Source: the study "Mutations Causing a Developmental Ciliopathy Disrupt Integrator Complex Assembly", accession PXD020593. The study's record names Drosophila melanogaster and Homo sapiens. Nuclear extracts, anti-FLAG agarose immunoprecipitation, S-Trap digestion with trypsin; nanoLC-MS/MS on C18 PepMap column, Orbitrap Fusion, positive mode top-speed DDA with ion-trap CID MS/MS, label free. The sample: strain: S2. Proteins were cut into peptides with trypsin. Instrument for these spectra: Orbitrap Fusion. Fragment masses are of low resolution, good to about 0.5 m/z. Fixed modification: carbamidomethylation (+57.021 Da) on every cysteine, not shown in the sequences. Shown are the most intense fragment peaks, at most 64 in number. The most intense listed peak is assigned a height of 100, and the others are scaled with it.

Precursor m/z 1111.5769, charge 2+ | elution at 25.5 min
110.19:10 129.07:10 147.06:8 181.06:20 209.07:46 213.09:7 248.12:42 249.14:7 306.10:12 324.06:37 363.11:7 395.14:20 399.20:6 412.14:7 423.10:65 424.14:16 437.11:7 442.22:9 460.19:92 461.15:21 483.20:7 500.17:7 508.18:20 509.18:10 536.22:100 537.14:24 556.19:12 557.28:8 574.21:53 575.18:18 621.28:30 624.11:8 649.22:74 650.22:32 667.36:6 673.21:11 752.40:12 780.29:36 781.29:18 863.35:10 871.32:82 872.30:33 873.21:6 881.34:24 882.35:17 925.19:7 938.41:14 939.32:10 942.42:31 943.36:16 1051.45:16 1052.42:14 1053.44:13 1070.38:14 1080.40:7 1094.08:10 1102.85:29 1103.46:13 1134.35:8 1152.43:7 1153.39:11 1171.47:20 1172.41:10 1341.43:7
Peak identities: 536.22 b(5) | 460.19 y(4) | 871.32 y(8) | 649.22 b(6) | 423.10 b(4) | 574.21 y(5) | 209.07 b(2) | 248.12 y(2) | 324.06 b(3) | 780.29 b(7) | 872.30 y(8) iso1 | 650.22 b(6) iso1 | 942.42 y(9) | 621.28 a(6) | 537.14 b(5) iso1 | 881.34 b(8) | 461.15 y(4) iso1 | 181.06 a(2) | 508.18 a(5) | 1171.47 y(11) | 395.14 a(4) | 575.18 y(5) iso1 | 781.29 b(7) iso1 | 882.35 b(8) iso1 | 943.36 y(9) iso1 | 424.14 b(4) iso1 | 1051.45 b(10) | 1070.38 y(10) | 938.41 b(9) | 1103.46 p-NH3++ | 306.10 b(3)-H2O | 752.40 a(7) | 556.19 y(5)-H2O | 673.21 y(6) | 1172.41 y(11) iso1 | 939.32 b(9) iso1 | 863.35 b(8)-H2O | 129.07 y(1)-H2O | 442.22 y(4)-H2O | 147.06 y(1) | 1152.43 b(11) | 363.11 y(3) | 667.36 b(13)-H2O++
Proposed peptides:
#1 HADVLIMTGLTQAPTVNPDTK (0.99)
Intensity explained: 86%
Cleavages seen: 18 of 20
Organism: Drosophila melanogaster
Neutral mass: 2221.139 Da